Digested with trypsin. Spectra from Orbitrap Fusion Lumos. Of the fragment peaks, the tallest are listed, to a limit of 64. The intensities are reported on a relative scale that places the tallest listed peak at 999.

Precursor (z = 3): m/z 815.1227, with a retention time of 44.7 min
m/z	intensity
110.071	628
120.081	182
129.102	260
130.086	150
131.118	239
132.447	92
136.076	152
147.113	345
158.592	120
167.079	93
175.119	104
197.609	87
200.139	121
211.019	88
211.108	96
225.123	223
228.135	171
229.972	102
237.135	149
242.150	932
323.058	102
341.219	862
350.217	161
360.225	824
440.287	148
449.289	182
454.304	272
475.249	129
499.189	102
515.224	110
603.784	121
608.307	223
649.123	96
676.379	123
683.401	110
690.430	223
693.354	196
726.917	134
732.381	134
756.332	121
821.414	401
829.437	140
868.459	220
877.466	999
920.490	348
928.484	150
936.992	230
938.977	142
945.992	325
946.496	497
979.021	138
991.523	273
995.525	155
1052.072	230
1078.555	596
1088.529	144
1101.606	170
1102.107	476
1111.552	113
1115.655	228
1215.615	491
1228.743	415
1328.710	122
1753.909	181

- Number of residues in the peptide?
  The peptide is 23 residues long.

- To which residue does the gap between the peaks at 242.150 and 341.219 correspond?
  A gap of 99.069 fits valine (V), residue mass 99.068.

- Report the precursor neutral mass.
  Applying (m/z − 1.00728) × 3 yields 2442.346 Da.

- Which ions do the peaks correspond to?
  imm. H 110.071; imm. F 120.081; y1-H2O 129.102; y1-NH3 130.086; y1 147.113; internal QV-CO 200.139; b2-NH3 225.123; internal QV 228.135; internal VH 237.135; b2 242.150; b3 341.219; internal LVH 350.217; y4 360.225; internal QVLV 440.287; internal VLVH 449.289; b4 454.304; y5 475.249; y12++ 608.307; internal PQSIIH 676.379; b12++ 683.401; b6 690.430; y7 693.354; b13++ 726.917; y8 821.414; y17-H2O++ 868.459; y17++ 877.466; y9 920.490; y18-H2O++ 936.992; y18++ 945.992; y18++ iso1 946.496; y10 991.523; y19++ 995.525; y20++ 1052.072; y11 1078.555; y21++ 1101.606; b10 1115.655; y12 1215.615; b11 1228.743; y13 1328.710; y17 1753.909

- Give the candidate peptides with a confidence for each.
  IQVLVHPQSIIHSAVQFADGGVK
Conf.: 99%

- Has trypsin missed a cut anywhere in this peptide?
  Zero missed sites.

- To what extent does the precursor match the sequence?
  Theoretical m/z = 815.1201, thus error = +3.2 ppm.

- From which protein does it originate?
  1-deoxy-D-xylulose 5-phosphate reductoisomerase (dxr, A0A2M8TWP8), residues 236 to 258.

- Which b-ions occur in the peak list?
  b2, b3, b4, b6, b10, b11, b12 and b13.